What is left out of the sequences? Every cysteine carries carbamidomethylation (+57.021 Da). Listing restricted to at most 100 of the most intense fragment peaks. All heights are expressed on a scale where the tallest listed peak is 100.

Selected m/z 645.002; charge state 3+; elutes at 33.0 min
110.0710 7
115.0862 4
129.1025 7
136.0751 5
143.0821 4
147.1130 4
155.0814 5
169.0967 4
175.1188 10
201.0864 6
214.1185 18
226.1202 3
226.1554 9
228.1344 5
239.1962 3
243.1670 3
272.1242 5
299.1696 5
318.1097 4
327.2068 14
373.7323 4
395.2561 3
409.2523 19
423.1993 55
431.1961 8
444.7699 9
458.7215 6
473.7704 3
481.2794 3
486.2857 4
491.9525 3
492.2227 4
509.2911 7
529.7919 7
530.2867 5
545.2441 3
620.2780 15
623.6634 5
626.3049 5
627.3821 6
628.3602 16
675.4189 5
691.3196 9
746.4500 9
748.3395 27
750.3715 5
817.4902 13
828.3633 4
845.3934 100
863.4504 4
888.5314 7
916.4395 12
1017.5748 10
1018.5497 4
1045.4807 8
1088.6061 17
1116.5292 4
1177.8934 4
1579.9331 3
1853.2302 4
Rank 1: LPKPPAAAAAEAPGAGAGMER
Estimated probability: 99%
Runners-up: nothing close
Modified residues: none
Chemical formula: C83H137N25O26S
Matched intensity: 73%
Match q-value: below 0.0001
Protein's organism: Mus musculus
Measured neutral mass: 1931.984 Da
Peak assignments: int(AA-28) 115.0862, int(AA) 143.0821, int(PG) 155.0814, int(PA) 169.0967, y1 175.1188, int(AE) 201.0864, int(AAA) 214.1185, int(APG) 226.1202, int(PK) 226.1554, int(AAE) 272.1242, int(GME) 318.1097, b8^2 373.7323, b9^2 409.2523, y9^2 423.1993, b10^2 444.7699, y10^2 458.7215, y4 492.2227, b11^2 509.2911, y5-18 545.2441, y6 620.2780, b7 675.4189, y7 691.3196, b8 746.4500, y8 748.3395, b9 817.4902, y9-17 828.3633, y9 845.3934, b10 888.5314, y10 916.4395, b11 1017.5748, y11 1045.4807, b12 1088.6061

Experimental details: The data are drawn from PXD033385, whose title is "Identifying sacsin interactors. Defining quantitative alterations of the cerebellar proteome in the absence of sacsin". Species in the dataset: Homo sapiens and Mus musculus. Conditions of this sample: strain: C57BL/6; material: cerebellum; genotype: wild type; extract: whole tissue lysate (8 M urea); method: Orbitrap Exploris 480. Proteins were subjected to digestion with trypsin. The data were collected using HCD fragmentation.